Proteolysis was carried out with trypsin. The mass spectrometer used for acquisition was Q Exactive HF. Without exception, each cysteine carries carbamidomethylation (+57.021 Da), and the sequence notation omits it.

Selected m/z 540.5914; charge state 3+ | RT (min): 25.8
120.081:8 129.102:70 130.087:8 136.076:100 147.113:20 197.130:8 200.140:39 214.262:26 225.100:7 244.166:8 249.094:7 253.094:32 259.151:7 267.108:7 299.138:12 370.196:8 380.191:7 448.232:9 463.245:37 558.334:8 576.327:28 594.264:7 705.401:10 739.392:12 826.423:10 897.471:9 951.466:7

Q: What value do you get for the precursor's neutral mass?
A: The m/z less the proton mass (1.00728), all multiplied by 3, is 1618.752 Da.

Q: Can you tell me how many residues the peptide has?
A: Residues: 13.

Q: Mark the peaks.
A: 147.113 -> y_1 +K; 463.245 -> y_3 +CR; 576.327 -> y_4 +I; 739.392 -> y_5 +Y; 370.196 -> y_5++; 826.423 -> y_6 +S; 897.471 -> y_7 +A; 594.264 -> b_5; 129.102 -> y_1-H2O; 130.087 -> y_1-NH3; 200.140 -> a_2; 225.100 -> internal-DH-CO; 253.094 -> internal-DH; 136.076 -> immonium Y

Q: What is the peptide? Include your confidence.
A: NIDHNEASYICRK [confident, 99%]

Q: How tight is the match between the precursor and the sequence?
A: Referenced to the computed m/z of 540.5913, the error is +0.1 ppm.